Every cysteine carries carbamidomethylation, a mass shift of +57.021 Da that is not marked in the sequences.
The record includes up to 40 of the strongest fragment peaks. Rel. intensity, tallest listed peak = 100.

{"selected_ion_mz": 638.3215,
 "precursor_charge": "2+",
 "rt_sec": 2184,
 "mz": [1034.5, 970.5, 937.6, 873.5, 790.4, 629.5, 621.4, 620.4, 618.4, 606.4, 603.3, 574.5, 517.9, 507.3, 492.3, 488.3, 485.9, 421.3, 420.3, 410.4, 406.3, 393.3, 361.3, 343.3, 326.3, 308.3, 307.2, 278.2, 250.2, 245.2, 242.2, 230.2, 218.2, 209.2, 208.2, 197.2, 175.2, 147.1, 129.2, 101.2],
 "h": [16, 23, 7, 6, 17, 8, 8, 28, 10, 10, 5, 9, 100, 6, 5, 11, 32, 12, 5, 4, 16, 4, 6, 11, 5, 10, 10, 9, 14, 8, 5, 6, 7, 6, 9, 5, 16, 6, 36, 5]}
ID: KLPM(+15.99)GDSQIDR
Chance of being right: 0.99
Mods: oxidation on M4
Theoretical neutral mass: 1274.6289 Da
Mass error: -0.3 ppm
Explained intensity: 39%
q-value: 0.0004
Protein match: DNA-directed RNA polymerase (SPN3US_0034, G5DEC7)
Position in protein: 714-724
Protein's organism: Salmonella phage
Observed mass: 1274.628 Da
Residues the ladder does not order: G5-D6, S7-Q8, I9-D10
Fragment annotation: 517.9 [y9++]; 790.4 [y7+]; 175.2 [y1+]; 1034.5 [y9+]; 618.4 [y5+]; 574.5 [y10++]; 629.5 [p-H2O++]; 937.6 [y8+]; 873.5 [b8+]; 101.2 [a1+]; 242.2 [b2+]

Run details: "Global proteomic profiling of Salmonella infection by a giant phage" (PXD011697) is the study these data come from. Sample organism: Salmonella phage SPN3US. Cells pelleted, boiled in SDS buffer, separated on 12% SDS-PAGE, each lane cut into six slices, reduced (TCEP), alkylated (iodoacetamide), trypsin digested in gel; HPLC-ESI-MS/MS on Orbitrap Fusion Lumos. Protease: trypsin. Mass spectrometer used: Orbitrap Fusion Lumos. Fragments were measured at unit resolution, so match them within 0.5 m/z.